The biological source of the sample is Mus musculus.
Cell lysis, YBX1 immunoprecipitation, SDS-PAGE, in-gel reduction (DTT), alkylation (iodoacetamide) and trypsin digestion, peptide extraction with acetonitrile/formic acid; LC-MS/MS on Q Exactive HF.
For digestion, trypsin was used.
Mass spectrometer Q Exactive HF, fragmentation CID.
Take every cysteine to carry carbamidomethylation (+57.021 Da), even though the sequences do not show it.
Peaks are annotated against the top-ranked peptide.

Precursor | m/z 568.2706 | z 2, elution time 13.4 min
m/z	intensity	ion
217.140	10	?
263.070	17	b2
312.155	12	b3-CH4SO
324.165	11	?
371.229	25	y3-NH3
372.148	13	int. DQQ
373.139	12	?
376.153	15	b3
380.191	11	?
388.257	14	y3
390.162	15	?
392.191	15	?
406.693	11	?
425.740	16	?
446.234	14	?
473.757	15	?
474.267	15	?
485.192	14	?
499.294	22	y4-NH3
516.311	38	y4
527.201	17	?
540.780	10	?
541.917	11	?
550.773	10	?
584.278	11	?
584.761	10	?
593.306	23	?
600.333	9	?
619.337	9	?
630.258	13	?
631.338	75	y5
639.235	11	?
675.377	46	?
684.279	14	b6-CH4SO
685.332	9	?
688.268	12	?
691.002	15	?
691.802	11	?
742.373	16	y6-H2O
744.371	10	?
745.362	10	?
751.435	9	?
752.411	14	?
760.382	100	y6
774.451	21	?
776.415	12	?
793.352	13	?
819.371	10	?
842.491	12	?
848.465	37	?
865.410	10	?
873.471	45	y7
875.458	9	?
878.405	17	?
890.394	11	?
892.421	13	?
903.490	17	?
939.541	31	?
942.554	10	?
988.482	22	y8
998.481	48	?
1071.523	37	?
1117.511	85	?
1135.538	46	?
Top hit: M[Oxidation]DLEDQQIK
Match confidence: very high
Alternative assignments: n/a
Molecular formula: C46H78N12O19S
Theoretical neutral mass: 1134.5227 Da
Matched intensity: 33%
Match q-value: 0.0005
From protein: Transcription elongation factor SPT5 (Supt5h, O55201)
Location: 1061-1069
Residues whose order the peaks leave open: Q7-K9